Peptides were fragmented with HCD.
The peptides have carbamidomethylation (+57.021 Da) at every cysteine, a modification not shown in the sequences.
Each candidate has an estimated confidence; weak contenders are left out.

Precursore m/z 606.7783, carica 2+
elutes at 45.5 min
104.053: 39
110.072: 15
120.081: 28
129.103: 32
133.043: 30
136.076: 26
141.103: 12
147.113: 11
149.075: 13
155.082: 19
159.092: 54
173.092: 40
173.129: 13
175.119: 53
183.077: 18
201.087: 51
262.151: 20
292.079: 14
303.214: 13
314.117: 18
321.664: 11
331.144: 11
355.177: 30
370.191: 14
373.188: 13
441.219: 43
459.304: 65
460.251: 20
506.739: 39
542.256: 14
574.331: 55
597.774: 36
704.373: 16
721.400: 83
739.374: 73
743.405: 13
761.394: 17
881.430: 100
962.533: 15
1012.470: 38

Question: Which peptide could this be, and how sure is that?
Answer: EAMCFDGVKR - confident, 99%

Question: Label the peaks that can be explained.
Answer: 104.053 M immonium, 120.081 F immonium, 133.043 C(cam) immonium, 173.092 a2+, 175.119 y1+, 183.077 b2-H2O+, 201.087 b2+, 292.079 internal-MC, 303.214 y2+, 314.117 b3-H2O+, 441.219 y7++, 459.304 y4+, 506.739 y8++, 542.256 y9++, 574.331 y5+, 597.774 precursor-H2O++, 704.373 y6-NH3+, 721.400 y6+, 881.430 y7+, 1012.470 y8+